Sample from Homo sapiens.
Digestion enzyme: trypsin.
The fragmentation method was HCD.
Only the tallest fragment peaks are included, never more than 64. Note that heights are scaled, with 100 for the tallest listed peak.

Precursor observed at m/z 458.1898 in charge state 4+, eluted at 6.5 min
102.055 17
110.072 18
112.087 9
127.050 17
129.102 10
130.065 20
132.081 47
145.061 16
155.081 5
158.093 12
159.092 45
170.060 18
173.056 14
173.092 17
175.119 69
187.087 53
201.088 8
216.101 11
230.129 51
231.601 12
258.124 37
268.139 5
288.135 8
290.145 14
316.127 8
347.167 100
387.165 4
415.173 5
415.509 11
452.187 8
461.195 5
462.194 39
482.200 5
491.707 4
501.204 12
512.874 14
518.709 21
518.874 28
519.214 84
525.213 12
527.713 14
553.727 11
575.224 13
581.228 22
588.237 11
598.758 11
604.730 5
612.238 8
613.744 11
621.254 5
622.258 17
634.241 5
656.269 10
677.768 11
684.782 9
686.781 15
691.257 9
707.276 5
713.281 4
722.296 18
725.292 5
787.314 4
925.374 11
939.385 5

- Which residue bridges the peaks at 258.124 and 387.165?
  The spacing of 129.041 matches glutamate (E), whose residue mass is 129.043.

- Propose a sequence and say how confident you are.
  AWEAEHRDGSGN(+0.98)GDGDR (0.99)

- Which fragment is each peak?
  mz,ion
347.167,y3
519.214,y5
175.119,y1
230.129,a2
159.092,immonium W
462.194,y4
258.124,b2
110.072,immonium H
722.296,y14²⁺
102.055,immonium E
127.050,int(GS-H2O)
622.258,y12²⁺
173.092,int(EA-CO)
145.061,int(GS)
686.781,y13²⁺
290.145,y2
173.056,int(DG)
231.601,y4²⁺
158.093,y1-NH3
501.204,y5-H2O
598.758,b11²⁺
677.768,y13-H2O²⁺
613.744,y12-NH3²⁺
553.727,y11²⁺
656.269,b12²⁺
112.087,immonium R-NH3
691.257,y7
684.782,b13²⁺
316.127,int(WE)
201.088,int(EA)
288.135,int(WE-CO)
415.173,y12³⁺
634.241,y6
387.165,b3

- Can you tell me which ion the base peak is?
  It is y3 at m/z 347.167: the last 3 residues (GDR), charge 1+.

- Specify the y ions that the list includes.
  y1, y2, y3, y4, y5, y6, y7, y11, y12, y13 and y14.